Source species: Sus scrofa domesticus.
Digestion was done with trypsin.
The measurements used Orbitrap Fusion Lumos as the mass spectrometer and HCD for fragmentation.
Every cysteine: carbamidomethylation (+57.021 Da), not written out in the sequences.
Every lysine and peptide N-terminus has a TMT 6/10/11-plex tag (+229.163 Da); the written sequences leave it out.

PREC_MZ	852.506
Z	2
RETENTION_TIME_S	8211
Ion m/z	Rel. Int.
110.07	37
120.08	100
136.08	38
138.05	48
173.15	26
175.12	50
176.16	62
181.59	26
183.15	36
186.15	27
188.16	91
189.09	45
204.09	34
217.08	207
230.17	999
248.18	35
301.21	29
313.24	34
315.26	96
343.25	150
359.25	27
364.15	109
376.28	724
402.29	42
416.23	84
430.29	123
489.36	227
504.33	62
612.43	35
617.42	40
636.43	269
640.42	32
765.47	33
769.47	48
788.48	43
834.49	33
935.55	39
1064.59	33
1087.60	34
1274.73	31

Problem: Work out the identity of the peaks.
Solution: y1 376.28, y2 504.33, y3 617.42, y5 788.48, y6 935.55, y7 1064.59, y9 1274.73, b1 343.25, b2 430.29, b4 640.42, b5 769.47, b8 1087.60, y1-NH3 359.25, a1 315.26, a2 402.29, a4 612.43, immonium F 120.08, intact tag 230.17

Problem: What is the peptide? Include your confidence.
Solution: LSPIEFGNLQK [confident, 99%]